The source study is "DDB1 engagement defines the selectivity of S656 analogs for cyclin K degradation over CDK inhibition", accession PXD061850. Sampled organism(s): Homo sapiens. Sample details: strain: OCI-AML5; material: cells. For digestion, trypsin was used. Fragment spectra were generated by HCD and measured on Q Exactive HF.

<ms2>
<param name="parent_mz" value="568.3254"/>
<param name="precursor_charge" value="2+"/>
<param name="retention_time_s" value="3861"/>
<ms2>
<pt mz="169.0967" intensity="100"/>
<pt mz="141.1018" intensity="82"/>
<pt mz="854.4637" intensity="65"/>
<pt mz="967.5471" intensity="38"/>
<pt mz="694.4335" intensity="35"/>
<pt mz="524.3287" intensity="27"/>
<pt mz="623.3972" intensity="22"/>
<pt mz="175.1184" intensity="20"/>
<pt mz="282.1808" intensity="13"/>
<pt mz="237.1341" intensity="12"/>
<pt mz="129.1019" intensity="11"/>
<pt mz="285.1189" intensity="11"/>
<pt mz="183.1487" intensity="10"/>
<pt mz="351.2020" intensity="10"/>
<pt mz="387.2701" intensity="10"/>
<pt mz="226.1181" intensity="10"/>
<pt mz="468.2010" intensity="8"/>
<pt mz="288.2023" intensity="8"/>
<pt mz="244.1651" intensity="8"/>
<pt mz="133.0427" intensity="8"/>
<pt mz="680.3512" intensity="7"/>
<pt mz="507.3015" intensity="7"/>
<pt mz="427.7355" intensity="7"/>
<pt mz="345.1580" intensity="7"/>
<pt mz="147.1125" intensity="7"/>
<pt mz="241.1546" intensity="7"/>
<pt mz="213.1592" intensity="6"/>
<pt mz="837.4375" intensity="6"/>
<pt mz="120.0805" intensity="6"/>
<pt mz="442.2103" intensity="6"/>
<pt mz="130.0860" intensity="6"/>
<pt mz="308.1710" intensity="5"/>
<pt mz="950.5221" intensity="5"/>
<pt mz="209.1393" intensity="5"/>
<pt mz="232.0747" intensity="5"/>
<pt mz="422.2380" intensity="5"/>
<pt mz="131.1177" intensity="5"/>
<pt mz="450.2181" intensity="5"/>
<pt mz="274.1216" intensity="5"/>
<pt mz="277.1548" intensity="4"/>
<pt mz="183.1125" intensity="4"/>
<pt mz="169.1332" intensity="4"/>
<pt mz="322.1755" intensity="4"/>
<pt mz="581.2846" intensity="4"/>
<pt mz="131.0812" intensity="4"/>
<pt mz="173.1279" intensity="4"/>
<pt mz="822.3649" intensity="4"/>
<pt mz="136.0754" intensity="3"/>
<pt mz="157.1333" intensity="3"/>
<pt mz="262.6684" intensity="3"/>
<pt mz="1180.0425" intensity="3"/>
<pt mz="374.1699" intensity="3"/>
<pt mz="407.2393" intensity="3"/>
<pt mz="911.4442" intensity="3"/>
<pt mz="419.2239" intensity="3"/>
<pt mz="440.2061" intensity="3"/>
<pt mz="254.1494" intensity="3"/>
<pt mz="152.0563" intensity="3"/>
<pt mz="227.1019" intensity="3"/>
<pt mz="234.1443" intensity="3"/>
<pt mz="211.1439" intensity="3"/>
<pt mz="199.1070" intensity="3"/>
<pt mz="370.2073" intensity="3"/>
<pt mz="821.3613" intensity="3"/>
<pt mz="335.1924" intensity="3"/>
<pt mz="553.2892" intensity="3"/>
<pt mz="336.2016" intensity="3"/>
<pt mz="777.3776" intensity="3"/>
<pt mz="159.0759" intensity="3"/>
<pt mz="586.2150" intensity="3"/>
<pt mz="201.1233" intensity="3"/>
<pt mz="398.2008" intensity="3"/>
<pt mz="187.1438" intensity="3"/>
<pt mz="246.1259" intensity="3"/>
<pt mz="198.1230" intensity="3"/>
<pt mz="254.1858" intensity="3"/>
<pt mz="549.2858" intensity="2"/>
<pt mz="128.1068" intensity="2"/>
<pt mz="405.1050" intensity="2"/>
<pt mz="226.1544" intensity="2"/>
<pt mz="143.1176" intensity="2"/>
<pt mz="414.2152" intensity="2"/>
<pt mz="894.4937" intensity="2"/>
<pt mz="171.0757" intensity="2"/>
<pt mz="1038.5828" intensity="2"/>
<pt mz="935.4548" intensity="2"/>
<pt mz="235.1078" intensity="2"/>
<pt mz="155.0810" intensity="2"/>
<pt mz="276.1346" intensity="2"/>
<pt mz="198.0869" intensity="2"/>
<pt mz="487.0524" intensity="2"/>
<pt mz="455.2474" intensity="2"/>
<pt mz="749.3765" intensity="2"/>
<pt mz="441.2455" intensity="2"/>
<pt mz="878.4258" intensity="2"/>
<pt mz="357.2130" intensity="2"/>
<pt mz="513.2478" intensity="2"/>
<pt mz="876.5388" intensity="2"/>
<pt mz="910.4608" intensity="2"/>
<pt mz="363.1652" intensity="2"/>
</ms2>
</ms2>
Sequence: (+26)-AALC(cam)AVHVIR
ID confidence: 85%
Mods: an acetaldehyde adduct on the N-terminus and carbamidomethylation on C4
Precursor mass error: +2.7 ppm
Cleavages seen: 9 of 9
Source protein: AP-1 complex subunit gamma-1 (AP1G1, O43747)
Observed mass: 1134.636 Da
Assignments: 169.0967 (b2+), 141.1018 (a2+), 854.4637 (y7+), 967.5471 (y8+), 694.4335 (y6+), 524.3287 (y4+), 623.3972 (y5+), 175.1184 (y1+), 282.1808 (b3+), 237.1341 (int VH), 387.2701 (y3+), 468.2010 (int C(cam)AVH), 288.2023 (y2+), 133.0427 (imm. C(cam)), 507.3015 (y4-NH3+), 427.7355 (y7++), 345.1580 (int ALC(cam)), 213.1592 (int VI), 837.4375 (y7-NH3+), 442.2103 (b4+), 308.1710 (int AVH), 950.5221 (y8-NH3+), 209.1393 (int VH-CO), 232.0747 (int C(cam)A), 274.1216 (int LC(cam)), 407.2393 (int AVHV), 419.2239 (y7-NH3++), 336.2016 (int VHV), 246.1259 (int LC(cam)-CO), 254.1858 (a3+), 414.2152 (a4+), 1038.5828 (y9+), 749.3765 (b7+), 513.2478 (b5+)